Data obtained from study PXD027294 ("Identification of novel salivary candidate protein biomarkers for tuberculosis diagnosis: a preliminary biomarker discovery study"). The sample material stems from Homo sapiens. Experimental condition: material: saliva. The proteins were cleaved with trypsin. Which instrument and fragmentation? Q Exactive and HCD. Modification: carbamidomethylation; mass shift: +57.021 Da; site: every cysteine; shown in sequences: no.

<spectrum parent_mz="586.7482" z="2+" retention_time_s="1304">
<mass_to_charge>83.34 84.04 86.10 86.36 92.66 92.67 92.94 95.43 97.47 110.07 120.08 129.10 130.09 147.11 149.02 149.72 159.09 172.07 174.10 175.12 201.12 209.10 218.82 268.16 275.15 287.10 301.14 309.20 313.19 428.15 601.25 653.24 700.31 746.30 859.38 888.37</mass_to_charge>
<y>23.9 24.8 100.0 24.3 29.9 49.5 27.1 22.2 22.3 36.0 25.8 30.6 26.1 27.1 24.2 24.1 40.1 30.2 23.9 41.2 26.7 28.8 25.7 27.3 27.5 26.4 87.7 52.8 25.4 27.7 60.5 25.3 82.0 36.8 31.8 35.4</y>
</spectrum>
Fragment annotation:
175.12 y1
601.25 y4
700.31 y5
172.07 b2
287.10 b3
84.04 imm E-H2O
110.07 imm H
159.09 imm W
Putative IDs:
* GNDWVCEHR, near certain
Modifications: only the fixed ones | Theoretical neutral mass: 1171.4829 Da | Explained intensity: 27% | Bond coverage: 5 of 8 | Precursor neutral mass: 1171.482 Da | Specificity: one end was not made by the enzyme | Order not shown by the fragments: G1-N2, C6-H8